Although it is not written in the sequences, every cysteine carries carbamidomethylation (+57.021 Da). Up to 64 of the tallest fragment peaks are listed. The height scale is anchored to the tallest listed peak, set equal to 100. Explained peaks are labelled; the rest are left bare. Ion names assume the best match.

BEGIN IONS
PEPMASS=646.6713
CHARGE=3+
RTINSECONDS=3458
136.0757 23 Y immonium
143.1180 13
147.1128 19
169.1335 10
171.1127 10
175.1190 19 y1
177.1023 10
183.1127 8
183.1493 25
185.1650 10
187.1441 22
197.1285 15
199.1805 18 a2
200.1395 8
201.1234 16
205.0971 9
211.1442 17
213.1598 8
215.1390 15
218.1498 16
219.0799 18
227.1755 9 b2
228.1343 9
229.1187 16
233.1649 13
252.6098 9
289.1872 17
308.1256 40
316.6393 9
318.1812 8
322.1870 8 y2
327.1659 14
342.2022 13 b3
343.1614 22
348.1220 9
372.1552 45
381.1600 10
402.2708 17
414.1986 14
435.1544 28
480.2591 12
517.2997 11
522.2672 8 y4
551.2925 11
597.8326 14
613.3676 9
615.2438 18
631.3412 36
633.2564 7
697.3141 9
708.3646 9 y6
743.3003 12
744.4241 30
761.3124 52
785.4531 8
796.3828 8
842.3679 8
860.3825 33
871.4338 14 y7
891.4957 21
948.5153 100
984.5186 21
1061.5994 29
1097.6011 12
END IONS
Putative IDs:
  LIDILDPAESYSVAEFR | 0.90
Modifications: none
Precursor mass error: +7.1 ppm
Explained intensity: 11%
Bonds covered: 7 of 16
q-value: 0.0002
From protein: tRNA dimethylallyltransferase (miaA, B6EMQ8)
Residues: 65-81
Measured neutral mass: 1936.992 Da
Residues whose order the peaks leave open: I4-S10, S12-V13, A14-E15

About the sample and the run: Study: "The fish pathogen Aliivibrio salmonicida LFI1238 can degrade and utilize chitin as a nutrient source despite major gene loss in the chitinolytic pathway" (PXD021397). Species of origin: Aliivibrio salmonicida LFI1238. Conditions of this sample: strain: LFI1238; medium: minimal medium with 1% beta-chitin as sole carbon source; time: mid-exponential phase. The digest was prepared with trypsin. The peptide ions were fragmented by HCD; the mass spectrometer was Q Exactive.